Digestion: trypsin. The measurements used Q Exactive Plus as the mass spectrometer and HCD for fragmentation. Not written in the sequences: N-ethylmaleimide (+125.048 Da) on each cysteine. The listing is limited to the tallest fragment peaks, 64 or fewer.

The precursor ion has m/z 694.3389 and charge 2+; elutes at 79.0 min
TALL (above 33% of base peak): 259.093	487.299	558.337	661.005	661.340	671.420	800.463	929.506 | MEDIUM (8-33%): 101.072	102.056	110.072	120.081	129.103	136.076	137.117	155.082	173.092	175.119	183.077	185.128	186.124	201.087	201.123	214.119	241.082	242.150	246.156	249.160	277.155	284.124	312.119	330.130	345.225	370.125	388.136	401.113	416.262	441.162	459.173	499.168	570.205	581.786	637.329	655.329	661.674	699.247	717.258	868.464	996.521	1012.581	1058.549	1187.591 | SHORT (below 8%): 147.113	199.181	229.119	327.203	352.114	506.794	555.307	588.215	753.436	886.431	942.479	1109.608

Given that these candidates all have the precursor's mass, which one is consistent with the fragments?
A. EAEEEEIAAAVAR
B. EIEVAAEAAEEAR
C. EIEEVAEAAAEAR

Choice A, EAEEEEIAAAVAR. Totals of matched b and y ions: 16 for A, 2 for B and 2 for C.

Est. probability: 0.99
What each peak is:
  175.12 y_1
  246.16 y_2
  345.23 y_3
  416.26 y_4
  487.30 y_5
  558.34 y_6
  671.42 y_7
  800.46 y_8
  929.51 y_9
  1058.55 y_10
  1187.59 y_11
  201.09 b_2
  330.13 b_3
  459.17 b_4
  588.22 b_5
  717.26 b_6
  183.08 b_2-H2O
  312.12 b_3-H2O
  441.16 b_4-H2O
  570.21 b_5-H2O
  699.25 b_6-H2O
  102.06 a_1
  173.09 a_2
  185.13 internal-IA
  214.12 internal-AAA
  241.08 internal-EE-H2O
  242.15 internal-AAV
  259.09 internal-EE
  327.20 internal-IAAA
  370.13 internal-EEE-H2O
  388.14 internal-EEE